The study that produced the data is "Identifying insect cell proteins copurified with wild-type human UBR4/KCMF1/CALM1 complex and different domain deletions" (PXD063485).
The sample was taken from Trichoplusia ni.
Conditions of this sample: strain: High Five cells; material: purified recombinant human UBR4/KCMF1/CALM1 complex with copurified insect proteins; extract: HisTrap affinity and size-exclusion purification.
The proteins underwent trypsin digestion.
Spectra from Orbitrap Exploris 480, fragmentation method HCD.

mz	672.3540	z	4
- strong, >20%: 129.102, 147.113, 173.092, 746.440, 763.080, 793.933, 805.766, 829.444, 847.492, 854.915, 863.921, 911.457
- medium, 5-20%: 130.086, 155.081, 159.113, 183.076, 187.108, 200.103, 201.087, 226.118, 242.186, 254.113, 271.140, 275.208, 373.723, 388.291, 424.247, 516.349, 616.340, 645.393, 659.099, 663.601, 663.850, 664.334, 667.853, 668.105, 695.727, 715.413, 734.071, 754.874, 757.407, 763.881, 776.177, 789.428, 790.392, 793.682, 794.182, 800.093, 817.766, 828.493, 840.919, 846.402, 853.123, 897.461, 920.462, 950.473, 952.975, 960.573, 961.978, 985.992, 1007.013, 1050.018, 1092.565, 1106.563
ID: EAAQSDLERIRQEAEITTEQIKK (confident)
PTMs: none | Molecular formula: C112H192N34O42 | Error: -2.4 ppm | Share of listed intensity explained: 72% | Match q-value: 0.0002 | Organism: Trichoplusia ni | Residues whose order the peaks leave open: L7-E13, A14-E15
Assigned peaks: y1-H2O (129.102) | y1-NH3 (130.086) | y1 (147.113) | a2 (173.092) | b2-H2O (183.076) | int AQ (200.103) | b2 (201.087) | int IK (242.186) | b3-H2O (254.113) | int AAQ (271.140) | y2 (275.208) | y6 2+ (373.723) | y3 (388.291) | y7 2+ (424.247) | y4 (516.349) | y5 (645.393) | prec-H2O 4+ (667.853) | prec-NH3 4+ (668.105) | y17 3+ (695.727) | y18 3+ (734.071) | y6 (746.440) | b13-H2O 2+ (754.874) | y19 3+ (763.080) | b13 2+ (763.881) | b14-H2O 2+ (790.392) | y20 3+ (805.766) | y21 3+ (829.444) | y7 (847.492) | y22 3+ (853.123) | b15-H2O 2+ (854.915) | b15 2+ (863.921) | b16-H2O 2+ (911.457) | b16 2+ (920.462) | y8 (960.573) | b17-H2O 2+ (961.978)